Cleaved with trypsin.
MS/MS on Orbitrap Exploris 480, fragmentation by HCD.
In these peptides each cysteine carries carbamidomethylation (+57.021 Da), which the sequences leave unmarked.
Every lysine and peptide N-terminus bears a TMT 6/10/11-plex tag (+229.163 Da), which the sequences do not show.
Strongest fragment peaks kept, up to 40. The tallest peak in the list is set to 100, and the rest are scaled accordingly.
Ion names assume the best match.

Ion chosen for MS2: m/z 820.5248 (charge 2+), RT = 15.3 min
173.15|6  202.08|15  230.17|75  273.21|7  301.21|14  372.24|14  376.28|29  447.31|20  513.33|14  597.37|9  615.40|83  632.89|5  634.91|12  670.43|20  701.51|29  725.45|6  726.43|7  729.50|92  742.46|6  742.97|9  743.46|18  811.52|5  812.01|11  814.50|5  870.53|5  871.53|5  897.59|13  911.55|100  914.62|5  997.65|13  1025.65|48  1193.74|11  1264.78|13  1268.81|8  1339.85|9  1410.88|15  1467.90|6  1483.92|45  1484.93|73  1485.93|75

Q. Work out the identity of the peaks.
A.
y1 +K	376.28
y2 +A	447.31
y4 +PA	615.40
y5 +Q	743.46
y6 +A	814.50
y7 +P	911.55
y8 +K	1268.81
y8++	634.91
y9 +A	1339.85
y9++	670.43
b1 +A	301.21
b2 +A	372.24
b3 +K	729.50
b5 +PA	897.59
b6 +Q	1025.65
b6++	513.33
b8 +PA	1193.74
b8++	597.37
b9 +A	1264.78
b9++	632.89
y5-NH3	726.43
a1	273.21
a3	701.51
a6	997.65
precursor-H2O++	811.52
precursor-NH3++	812.01
whole tag	230.17

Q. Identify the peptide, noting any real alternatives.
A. AAKPAQPAAK 99%

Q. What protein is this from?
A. Uncharacterized protein (EU348_17480, A0A411DRC1, Chryseobacterium indologenes), residues 56 to 65.

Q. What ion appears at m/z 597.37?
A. The peak at m/z 597.37 is b8++: the first 8 residues (AAKPAQPA), charge 2+.

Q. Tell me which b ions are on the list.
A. b1, b2, b3, b5, b6, b8 and b9.